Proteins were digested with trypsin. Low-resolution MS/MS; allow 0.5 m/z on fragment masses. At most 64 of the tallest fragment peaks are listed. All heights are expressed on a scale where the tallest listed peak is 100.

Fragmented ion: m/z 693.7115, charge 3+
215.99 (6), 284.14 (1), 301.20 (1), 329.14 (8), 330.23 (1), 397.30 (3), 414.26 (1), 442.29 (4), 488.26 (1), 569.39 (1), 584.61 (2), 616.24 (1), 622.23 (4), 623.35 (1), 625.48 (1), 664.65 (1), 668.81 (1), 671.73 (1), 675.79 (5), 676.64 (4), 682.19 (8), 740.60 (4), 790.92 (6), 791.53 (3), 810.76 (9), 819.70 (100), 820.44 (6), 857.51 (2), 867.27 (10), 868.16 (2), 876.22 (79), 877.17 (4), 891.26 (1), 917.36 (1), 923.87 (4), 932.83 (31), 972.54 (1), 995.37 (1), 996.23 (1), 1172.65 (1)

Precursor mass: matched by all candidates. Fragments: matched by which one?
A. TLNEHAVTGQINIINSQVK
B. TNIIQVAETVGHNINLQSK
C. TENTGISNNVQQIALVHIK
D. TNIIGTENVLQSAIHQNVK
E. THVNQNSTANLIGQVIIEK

Candidate D: TNIIGTENVLQSAIHQNVK. Matched b and y ions: 5 for A, 8 for B, 3 for C, 13 for D and 2 for E.

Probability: 99%
Peak labels:
ion	m/z
y12 2+	675.79
y13 2+	740.60
y14 2+	790.92
y15 2+	819.70
y16 2+	876.22
y17 2+	932.83
y17 3+	622.23
b2	215.99
b3	329.14
b4	442.29
y16-H2O 2+	867.27
y15-H2O 2+ or y15-NH3 2+	810.76